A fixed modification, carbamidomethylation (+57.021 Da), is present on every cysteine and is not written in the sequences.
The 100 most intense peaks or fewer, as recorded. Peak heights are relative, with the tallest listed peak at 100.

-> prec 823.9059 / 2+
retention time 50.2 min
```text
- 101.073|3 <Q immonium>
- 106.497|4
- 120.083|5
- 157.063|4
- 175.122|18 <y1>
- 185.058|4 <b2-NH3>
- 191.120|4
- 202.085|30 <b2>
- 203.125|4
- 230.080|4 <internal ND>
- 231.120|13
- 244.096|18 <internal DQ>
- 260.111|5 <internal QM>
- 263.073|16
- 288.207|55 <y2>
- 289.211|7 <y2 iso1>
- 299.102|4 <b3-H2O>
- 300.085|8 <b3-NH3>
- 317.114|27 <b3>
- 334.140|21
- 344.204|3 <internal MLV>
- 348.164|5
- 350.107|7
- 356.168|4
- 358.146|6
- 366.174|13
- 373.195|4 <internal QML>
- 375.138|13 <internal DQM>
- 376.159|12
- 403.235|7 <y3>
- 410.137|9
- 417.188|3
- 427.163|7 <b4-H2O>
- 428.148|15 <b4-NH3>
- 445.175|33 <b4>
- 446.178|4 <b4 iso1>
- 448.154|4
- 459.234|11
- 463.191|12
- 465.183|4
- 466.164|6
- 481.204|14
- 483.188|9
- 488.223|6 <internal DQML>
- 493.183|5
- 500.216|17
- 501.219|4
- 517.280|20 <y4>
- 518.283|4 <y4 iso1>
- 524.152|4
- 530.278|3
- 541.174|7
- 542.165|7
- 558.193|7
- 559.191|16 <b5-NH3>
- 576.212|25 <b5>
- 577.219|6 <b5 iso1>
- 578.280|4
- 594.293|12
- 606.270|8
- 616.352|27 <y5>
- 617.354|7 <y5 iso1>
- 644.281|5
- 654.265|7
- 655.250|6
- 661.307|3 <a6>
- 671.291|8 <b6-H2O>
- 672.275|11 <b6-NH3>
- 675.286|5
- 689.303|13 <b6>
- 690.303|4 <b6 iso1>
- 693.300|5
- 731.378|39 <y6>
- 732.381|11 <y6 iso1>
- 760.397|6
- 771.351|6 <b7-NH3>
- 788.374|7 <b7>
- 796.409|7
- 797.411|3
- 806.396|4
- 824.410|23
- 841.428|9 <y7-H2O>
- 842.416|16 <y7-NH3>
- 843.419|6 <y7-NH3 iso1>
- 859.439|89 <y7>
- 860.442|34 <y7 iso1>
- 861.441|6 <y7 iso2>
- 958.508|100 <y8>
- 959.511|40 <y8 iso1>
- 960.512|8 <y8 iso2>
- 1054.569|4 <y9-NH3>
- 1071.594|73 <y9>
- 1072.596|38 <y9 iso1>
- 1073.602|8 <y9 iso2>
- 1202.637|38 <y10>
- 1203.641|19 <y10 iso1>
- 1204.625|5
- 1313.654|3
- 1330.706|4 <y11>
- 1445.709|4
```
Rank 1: SNDQMLVQDVNDLR
Estimated confidence: 0.99
Lower-ranked matches: none
Elemental formula: C66H111N21O26S; Precursor error: +14.7 ppm; Explained intensity: 74%; Bonds covered: 12 of 13; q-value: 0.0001; Protein: Toxic anion resistance protein (yaaN, A0A1D2LUV1); Location: 218-231; Order not fixed by the main ion series: S1-N2

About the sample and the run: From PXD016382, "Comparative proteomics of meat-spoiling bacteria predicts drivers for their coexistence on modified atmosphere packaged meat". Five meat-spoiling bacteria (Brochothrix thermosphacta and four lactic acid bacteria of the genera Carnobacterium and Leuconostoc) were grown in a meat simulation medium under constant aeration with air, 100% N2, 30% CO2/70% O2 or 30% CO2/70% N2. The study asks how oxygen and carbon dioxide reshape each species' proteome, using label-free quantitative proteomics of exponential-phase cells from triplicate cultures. Enzymatic digestion was performed using trypsin. Data were collected with HCD fragmentation on Q Exactive HF-X.